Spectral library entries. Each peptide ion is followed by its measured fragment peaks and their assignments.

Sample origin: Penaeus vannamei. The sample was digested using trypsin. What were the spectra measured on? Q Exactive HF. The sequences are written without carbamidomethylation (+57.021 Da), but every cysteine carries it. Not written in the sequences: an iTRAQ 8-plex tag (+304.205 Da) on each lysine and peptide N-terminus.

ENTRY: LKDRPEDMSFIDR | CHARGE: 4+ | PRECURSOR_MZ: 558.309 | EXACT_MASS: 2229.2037
n | m/z | int | Ion
:--- | :--- | :--- | :---
1 | 110.071 | 30 | 
2 | 112.087 | 11 | imm R-17
3 | 145.099 | 15 | 
4 | 153.108 | 11 | 
5 | 156.076 | 9 | 
6 | 160.088 | 8 | 
7 | 163.110 | 12 | 
8 | 175.119 | 100 | y1
9 | 201.182 | 36 | 
10 | 203.183 | 9 | 
11 | 219.193 | 25 | 
12 | 232.191 | 9 | 
13 | 274.187 | 9 | 
14 | 305.209 | 16 | 
15 | 323.217 | 9 | 
16 | 374.579 | 10 | b4^3+
17 | 418.294 | 13 | b1
18 | 451.313 | 22 | 
19 | 472.323 | 15 | 
20 | 483.314 | 13 | b3^2+
21 | 488.286 | 44 | b7^3+
22 | 518.276 | 8 | 
23 | 550.295 | 9 | y4
24 | 551.642 | 8 | 
25 | 560.975 | 14 | b9^3+
26 | 633.302 | 13 | y10^2+
27 | 637.334 | 16 | y5
28 | 642.672 | 37 | 
29 | 671.346 | 22 | 
30 | 686.035 | 17 | b12^3+
31 | 690.034 | 11 | 
32 | 690.374 | 16 | 
33 | 690.701 | 32 | 
34 | 696.043 | 13 | 
35 | 696.707 | 36 | 
36 | 768.370 | 26 | y6
37 | 831.957 | 10 | b9-18^2+
38 | 840.958 | 9 | b9^2+
39 | 883.411 | 9 | 
40 | 1109.491 | 10 | y9
$$$$
Chance of being right: 0.99

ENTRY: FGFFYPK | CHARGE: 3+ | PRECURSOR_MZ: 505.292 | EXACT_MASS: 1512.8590
n | m/z | int | Ion
:--- | :--- | :--- | :---
1 | 110.072 | 7 | 
2 | 130.065 | 8 | 
3 | 136.076 | 100 | imm Y
4 | 143.099 | 11 | 
5 | 145.099 | 13 | 
6 | 147.110 | 6 | 
7 | 149.045 | 13 | 
8 | 153.108 | 6 | 
9 | 160.088 | 7 | 
10 | 163.111 | 6 | 
11 | 166.086 | 6 | 
12 | 167.055 | 22 | 
13 | 169.052 | 7 | 
14 | 172.124 | 9 | 
15 | 201.182 | 24 | 
16 | 203.183 | 6 | 
17 | 212.103 | 28 | 
18 | 219.192 | 28 | 
19 | 244.092 | 11 | 
20 | 274.688 | 51 | y2^2+
21 | 299.061 | 29 | 
22 | 301.059 | 37 | 
23 | 305.209 | 15 | intact tag
24 | 341.144 | 13 | 
25 | 346.974 | 12 | 
26 | 361.025 | 9 | 
27 | 404.279 | 6 | 
28 | 406.253 | 8 | 
29 | 417.035 | 19 | 
30 | 418.996 | 10 | 
31 | 451.316 | 54 | y1
32 | 452.278 | 11 | b1
33 | 461.296 | 10 | 
34 | 487.314 | 8 | 
35 | 509.300 | 26 | b2
36 | 548.368 | 56 | y2
37 | 628.375 | 19 | a3
38 | 656.369 | 47 | b3
39 | 775.443 | 14 | a4
40 | 803.437 | 26 | b4
$$$$
Chance of being right: 0.99